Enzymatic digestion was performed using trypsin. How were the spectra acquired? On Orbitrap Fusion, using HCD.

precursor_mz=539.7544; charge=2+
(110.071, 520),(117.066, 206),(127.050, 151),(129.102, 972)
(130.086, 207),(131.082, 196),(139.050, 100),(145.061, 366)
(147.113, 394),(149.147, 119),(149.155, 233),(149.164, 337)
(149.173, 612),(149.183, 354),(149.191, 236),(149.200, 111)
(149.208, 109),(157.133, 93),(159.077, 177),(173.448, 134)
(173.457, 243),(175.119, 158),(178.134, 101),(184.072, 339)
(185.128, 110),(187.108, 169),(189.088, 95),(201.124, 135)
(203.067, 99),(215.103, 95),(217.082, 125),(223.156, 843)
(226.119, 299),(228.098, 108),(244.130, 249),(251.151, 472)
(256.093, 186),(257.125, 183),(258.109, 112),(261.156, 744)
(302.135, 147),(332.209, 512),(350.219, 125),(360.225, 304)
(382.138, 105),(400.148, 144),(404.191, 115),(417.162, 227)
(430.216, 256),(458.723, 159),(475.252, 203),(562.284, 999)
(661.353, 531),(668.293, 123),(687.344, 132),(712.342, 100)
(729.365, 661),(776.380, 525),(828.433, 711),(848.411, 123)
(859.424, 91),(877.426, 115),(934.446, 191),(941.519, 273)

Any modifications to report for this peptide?
Modifications to report: none.

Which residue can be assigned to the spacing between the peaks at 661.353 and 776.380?
The step is 115.027; aspartate (D) has residue mass 115.027 and matches it.

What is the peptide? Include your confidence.
GSGTDVSDVNK
Confidence: 0.99

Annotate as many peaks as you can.
562.28 (y(5)) | 129.10 (y(1)-H2O) | 261.16 (y(2)) | 661.35 (y(6)) | 776.38 (y(7)) | 147.11 (y(1)) | 145.06 (b(2)) | 184.07 (b(3)-H2O) | 360.23 (y(3)) | 430.22 (y(8)-H2O 2+) | 244.13 (y(2)-NH3) | 417.16 (internal DVSD) | 130.09 (y(1)-NH3) | 117.07 (a(2)) | 475.25 (y(4)) | 934.45 (y(9)) | 458.72 (y(9)-H2O 2+) | 127.05 (b(2)-H2O) | 302.14 (internal DVS) | 400.15 (b(5)-H2O) | 877.43 (y(8)) | 859.42 (y(8)-H2O)

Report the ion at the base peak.
m/z 562.284 is labelled y(5), which refers to the last 5 residues (SDVNK), charge 1+.

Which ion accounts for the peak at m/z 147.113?
Peak at m/z 147.113, assigned y(1): the last residue (K), charge 1+.

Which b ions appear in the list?
b2.